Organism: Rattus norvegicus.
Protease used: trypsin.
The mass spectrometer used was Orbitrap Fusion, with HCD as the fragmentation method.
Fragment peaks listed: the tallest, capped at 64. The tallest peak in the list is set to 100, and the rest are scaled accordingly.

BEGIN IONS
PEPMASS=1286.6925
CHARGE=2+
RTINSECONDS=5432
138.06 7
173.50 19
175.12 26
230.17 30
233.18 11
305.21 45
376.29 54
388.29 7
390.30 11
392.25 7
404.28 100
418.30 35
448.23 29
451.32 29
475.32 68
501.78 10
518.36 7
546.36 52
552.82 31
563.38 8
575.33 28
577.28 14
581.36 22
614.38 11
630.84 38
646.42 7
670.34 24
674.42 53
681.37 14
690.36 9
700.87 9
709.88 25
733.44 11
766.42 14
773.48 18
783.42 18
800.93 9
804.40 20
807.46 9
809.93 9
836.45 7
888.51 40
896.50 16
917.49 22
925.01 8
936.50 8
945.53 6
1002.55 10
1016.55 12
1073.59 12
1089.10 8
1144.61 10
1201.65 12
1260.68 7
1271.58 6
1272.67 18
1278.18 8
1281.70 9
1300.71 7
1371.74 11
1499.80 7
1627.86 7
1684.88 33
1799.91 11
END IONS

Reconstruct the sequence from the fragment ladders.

For precursor m/z 1286.6925 and charge 2+: neutral mass 2571.370 Da.

y ladder, starting at 19.018 for water plus a proton, read from the C-terminus:
y1 175.12: +156.10 = R
y3 448.23: +273.11 = tentatively C(+57.02) + L/I, or S + W, order unknown
y4 577.28: +129.05 = E
y5 690.36: +113.08 = L/I
y6 804.40: +114.04 = N
y7 917.49: +113.09 = L/I
y8 1016.55: +99.06 = V
y9 1144.61: +128.06 = Q
y10 1272.67: +128.06 = Q
y11 1371.74: +99.07 = V
y12 1499.80: +128.06 = Q
y 1627.86: +128.06 = tentatively Q, or A + G, order unknown
y 1684.88: +57.02 = G
y 1799.91: +115.03 = D
Going from the last y ion to the whole peptide (MH+): 772.47 = a stretch of undetermined residues

b fragments, read from the N-terminus, starting with one proton (1.007):
b1 404.28: +403.27 = V with the terminal +304.21
b2 475.32: +71.04 = A
b3 546.36: +71.04 = A
b4 674.42: +128.06 = Q
b5 773.48: +99.06 = V
b6 888.51: +115.03 = D
b7 945.53: +57.02 = G
b8 1002.55: +57.02 = G
b9 1073.59: +71.04 = A
b10 1201.65: +128.06 = Q
b11 1300.71: +99.06 = V

Combined: (tmtpro)-VAAQVDGGAQVQQVLNLE<273.11>R. These steps give only the mass of each gap. L = Leu or Ile.

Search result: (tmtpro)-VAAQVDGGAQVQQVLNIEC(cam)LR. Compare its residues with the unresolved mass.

C(cam)L weighs 273.115, for the gap of 273.11.
Whole peptide: calculated 2571.376 Da, measured 2571.370.

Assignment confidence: 99%
Ions assigned:
b1 404.28
b2 475.32
a1 376.29
b4 674.42
b3 546.36
cleaved tag 305.21
b6 888.51
y15 1684.88
y3 448.23
y1 175.12
y7 917.49
y6 804.40
y10 1272.67
b5 773.48
y4 577.28
b9 1073.59
b10 1201.65
y8 1016.55
y16 1799.91
y11 1371.74
b8 1002.55
y9 1144.61
y5 690.36
precursor-NH3^2+ 1278.18
b11 1300.71
a4 646.42
a3 518.36
y14 1627.86
y12 1499.80
b7 945.53